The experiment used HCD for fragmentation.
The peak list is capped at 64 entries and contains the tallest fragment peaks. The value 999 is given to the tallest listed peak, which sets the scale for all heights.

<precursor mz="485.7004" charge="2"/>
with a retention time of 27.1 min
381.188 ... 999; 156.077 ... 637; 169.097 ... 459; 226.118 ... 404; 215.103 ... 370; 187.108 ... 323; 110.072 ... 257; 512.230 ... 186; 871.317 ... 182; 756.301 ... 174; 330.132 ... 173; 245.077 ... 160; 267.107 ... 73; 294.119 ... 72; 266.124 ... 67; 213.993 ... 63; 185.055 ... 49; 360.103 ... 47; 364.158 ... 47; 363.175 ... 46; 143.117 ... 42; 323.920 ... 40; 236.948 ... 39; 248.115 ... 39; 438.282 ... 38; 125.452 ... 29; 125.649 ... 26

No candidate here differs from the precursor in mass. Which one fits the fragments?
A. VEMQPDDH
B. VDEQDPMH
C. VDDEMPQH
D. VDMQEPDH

Option C: VDDEMPQH. For the b and y ions, the match counts are 2 for A, 4 for B, 7 for C and 4 for D.

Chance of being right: 99%
What each peak is: imm H 110.072, y1 156.077, a2 187.108, b2 215.103, internal-PQ 226.118, internal-DE 245.077, y2-18 266.124, y2-17 267.107, b3 330.132, internal-DDE 360.103, y3-18 363.175, y3-17 364.158, y3 381.188, y4 512.230, y6 756.301, y7 871.317